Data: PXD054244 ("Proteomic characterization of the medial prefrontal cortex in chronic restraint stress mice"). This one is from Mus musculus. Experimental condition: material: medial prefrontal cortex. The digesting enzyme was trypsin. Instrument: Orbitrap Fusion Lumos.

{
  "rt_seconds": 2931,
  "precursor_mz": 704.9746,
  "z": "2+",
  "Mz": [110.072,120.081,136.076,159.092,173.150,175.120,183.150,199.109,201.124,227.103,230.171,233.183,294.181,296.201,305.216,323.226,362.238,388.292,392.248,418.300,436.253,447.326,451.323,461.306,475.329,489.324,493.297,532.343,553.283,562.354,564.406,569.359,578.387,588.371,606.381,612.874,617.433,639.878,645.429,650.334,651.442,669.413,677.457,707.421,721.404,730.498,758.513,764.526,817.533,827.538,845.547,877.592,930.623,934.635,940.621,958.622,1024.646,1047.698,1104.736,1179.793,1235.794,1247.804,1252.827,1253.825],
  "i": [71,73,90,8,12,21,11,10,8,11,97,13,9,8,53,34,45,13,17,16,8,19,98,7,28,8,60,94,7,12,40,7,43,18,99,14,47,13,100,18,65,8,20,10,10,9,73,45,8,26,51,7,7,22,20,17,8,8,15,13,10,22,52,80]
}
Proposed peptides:
* [TMTpro]-GLGILSLK[TMTpro] - 99%
Elemental formula: C53[13C]14H119N11[15N]4O16
Precursor mass error: +2.6 ppm
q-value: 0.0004
Protein match: Stalled ribosome sensor GCN1 (Gcn1, E9PVA8)
Protein's organism: Mus musculus
Measured neutral mass: 1407.935 Da
Residues the ladder does not order: none
Annotated peaks: whole tag = 305.216, b1 = 362.238, a2 = 447.326, y1 = 451.323, b2 = 475.329, b3 = 532.343, y2 = 564.406, a4 = 617.433, b4 = 645.429, y3 = 651.442, b5 = 758.513, y4 = 764.526, b6-H2O = 827.538, b6 = 845.547, y6 = 934.635, b7-H2O = 940.621, b7 = 958.622